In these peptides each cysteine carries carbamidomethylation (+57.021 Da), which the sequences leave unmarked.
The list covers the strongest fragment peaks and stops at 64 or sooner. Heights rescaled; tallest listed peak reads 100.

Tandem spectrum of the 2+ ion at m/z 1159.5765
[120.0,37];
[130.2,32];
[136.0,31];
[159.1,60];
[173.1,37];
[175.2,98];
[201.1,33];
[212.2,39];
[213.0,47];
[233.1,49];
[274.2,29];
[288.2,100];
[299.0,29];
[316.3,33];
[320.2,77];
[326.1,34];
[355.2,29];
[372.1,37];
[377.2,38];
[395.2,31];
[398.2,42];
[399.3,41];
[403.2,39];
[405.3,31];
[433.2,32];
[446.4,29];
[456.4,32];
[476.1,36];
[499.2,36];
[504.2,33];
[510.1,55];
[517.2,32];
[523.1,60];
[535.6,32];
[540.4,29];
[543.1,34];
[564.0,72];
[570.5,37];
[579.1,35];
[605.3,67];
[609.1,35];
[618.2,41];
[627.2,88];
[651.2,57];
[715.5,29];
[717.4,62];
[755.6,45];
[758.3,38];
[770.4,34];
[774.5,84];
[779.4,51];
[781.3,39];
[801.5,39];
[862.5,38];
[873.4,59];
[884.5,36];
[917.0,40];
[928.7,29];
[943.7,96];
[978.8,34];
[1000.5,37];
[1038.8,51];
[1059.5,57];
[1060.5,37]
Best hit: TAFIGQVADDQLGEVFSHDIR (confident, 99%)
Chemical formula: C102H156N28O34
Calculated monoisotopic mass: 2317.1339 Da
Mass error: +2.0 ppm
Measured neutral mass: 2317.138 Da
Stretches of unproven order: T1-A2, G5-Q6, A8-L12, G13-E14
Assignments: y(2) = 288.2, y(1) = 175.2, y(17)(2+) = 943.7, y(5) = 627.2, y(6) = 774.5, b(3) = 320.2, b(7) = 717.4, y(7) = 873.4, y(9) = 1059.5, b(6) = 618.2, y(3) = 403.2, y(14)(2+) = 801.5, y(9) iso1 = 1060.5, b(2) = 173.1, imm. F = 120.0, b(8)-18 = 770.4, b(4) = 433.2, y(4) = 540.4

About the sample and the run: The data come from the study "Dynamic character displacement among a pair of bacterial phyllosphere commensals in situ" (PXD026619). Species in the dataset: Rhizobium sp. Leaf68 and Sphingomonas sp. Leaf257. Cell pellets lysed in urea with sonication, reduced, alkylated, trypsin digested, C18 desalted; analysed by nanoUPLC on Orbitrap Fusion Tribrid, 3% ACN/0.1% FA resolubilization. Digest: trypsin. For these measurements the instrument was Orbitrap Fusion and fragmentation was done by HCD. Fragments were measured at unit resolution, so match them within 0.5 m/z.